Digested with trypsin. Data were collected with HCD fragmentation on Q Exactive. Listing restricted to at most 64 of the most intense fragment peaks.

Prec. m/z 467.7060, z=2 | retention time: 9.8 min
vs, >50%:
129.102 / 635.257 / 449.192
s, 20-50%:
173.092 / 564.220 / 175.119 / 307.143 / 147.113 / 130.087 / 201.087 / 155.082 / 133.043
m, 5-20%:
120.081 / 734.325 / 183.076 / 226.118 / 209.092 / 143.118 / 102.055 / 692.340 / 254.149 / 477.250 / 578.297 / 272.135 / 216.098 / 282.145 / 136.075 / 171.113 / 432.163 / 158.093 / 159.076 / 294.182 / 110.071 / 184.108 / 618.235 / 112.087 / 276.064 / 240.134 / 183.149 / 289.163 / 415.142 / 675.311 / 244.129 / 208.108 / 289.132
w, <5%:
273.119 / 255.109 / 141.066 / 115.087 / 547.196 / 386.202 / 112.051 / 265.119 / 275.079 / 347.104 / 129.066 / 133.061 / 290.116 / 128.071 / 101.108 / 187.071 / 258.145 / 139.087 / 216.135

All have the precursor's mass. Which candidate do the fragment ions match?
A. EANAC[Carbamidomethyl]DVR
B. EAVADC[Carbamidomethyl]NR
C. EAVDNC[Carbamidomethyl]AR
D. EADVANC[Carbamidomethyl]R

The answer is B.

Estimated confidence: 0.99
Fragment ions: 102.055 -> a1 | 112.087 -> R-NH3 immonium | 133.043 -> C(cam) immonium | 143.118 -> internal-AV-CO | 158.093 -> y1-NH3 | 159.076 -> internal-AD-CO | 171.113 -> internal-AV | 173.092 -> a2 | 175.119 -> y1 | 183.076 -> b2-H2O | 187.071 -> internal-AD | 201.087 -> b2 | 272.135 -> y2-NH3 | 275.079 -> internal-C[Carbamidomethyl]N | 276.064 -> internal-DC[Carbamidomethyl] | 282.145 -> b3-H2O | 289.163 -> y2 | 347.104 -> internal-ADC[Carbamidomethyl] | 432.163 -> y3-NH3 | 449.192 -> y3 | 547.196 -> y4-NH3 | 564.220 -> y4 | 618.235 -> y5-NH3 | 635.257 -> y5 | 734.325 -> y6